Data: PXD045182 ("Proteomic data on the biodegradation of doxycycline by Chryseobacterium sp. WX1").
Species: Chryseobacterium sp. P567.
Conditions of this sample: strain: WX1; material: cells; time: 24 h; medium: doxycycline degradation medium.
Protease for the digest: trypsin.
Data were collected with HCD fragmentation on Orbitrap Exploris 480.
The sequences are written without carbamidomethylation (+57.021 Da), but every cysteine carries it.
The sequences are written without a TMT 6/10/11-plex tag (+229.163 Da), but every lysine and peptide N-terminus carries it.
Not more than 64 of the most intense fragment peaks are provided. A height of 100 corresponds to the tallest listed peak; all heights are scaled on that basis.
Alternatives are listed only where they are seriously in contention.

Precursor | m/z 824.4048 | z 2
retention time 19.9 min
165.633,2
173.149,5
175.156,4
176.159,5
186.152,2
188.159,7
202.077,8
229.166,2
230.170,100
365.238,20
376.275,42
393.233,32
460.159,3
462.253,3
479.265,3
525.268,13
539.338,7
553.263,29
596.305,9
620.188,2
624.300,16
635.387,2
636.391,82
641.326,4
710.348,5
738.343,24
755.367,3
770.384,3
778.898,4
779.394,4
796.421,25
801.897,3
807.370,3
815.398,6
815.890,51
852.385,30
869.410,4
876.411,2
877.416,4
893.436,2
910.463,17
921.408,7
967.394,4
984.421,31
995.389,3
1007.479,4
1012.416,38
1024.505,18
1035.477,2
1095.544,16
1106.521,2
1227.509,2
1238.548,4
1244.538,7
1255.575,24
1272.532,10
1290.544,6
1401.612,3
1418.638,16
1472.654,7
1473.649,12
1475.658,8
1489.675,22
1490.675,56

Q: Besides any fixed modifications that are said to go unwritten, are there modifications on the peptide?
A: No, nothing to report.

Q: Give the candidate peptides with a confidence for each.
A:
  YCANNCPYK: 99%

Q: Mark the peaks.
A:
| m/z | ion |
|---|---|
| 376.275 | y1 +K |
| 539.338 | y2 +Y |
| 636.391 | y3 +P |
| 796.421 | y4 +C |
| 910.463 | y5 +N |
| 1024.505 | y6 +N |
| 1095.544 | y7 +A |
| 1255.575 | y8 +C |
| 393.233 | b1 +Y |
| 553.263 | b2 +C |
| 624.300 | b3 +A |
| 738.343 | b4 +N |
| 852.385 | b5 +N |
| 1012.416 | b6 +C |
| 1272.532 | b8 +PY |
| 779.394 | y4-NH3 |
| 893.436 | y5-NH3 |
| 1007.479 | y6-NH3 |
| 1238.548 | y8-NH3 |
| 995.389 | b6-NH3 |
| 365.238 | a1 |
| 525.268 | a2 |
| 596.305 | a3 |
| 710.348 | a4 |
| 984.421 | a6 |
| 1244.538 | a8 |
| 815.398 | prec-H2O^2 |
| 815.890 | prec-NH3^2 |
| 460.159 | internal CANN |
| 230.170 | cleaved tag |